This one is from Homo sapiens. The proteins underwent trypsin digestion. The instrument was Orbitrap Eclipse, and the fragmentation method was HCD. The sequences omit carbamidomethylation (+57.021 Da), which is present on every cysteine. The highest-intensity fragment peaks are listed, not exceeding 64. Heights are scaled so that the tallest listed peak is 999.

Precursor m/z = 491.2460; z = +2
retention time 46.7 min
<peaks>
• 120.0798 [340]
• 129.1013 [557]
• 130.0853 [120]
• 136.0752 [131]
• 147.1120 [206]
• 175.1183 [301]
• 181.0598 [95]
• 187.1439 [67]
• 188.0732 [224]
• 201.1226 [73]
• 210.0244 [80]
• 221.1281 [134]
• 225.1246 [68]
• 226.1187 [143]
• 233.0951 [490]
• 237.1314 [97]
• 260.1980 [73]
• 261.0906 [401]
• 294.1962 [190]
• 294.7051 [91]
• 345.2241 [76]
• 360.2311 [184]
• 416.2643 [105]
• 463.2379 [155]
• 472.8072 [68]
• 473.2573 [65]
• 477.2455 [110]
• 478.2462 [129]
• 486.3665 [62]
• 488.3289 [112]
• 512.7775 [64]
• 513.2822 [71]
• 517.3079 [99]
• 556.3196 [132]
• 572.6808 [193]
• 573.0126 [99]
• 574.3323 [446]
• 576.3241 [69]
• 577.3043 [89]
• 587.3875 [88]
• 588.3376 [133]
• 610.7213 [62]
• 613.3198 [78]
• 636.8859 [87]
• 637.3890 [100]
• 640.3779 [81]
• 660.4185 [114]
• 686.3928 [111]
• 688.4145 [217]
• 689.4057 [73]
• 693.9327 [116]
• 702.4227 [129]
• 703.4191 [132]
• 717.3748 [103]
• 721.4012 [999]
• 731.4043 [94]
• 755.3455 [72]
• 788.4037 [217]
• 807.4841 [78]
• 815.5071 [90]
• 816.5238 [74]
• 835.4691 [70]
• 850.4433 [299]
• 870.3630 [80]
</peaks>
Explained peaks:
ion	m/z
y(1)	175.1183
y(3)	345.2241
y(4)	416.2643
y(5)	517.3079
y(6)	574.3323
y(7)	721.4012
y(8)	850.4433
b(2)	261.0906
y(6)-H2O	556.3196
a(2)	233.0951
F immonium	120.0798
Call: MEFGTAGLR
Probability correct: 99%
Modifications: none
Precursor error: +2.5 ppm
Explained intensity: 37%
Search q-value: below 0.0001
Protein: Phosphopentomutase (PGM2, Q96G03)
Protein's organism: Homo sapiens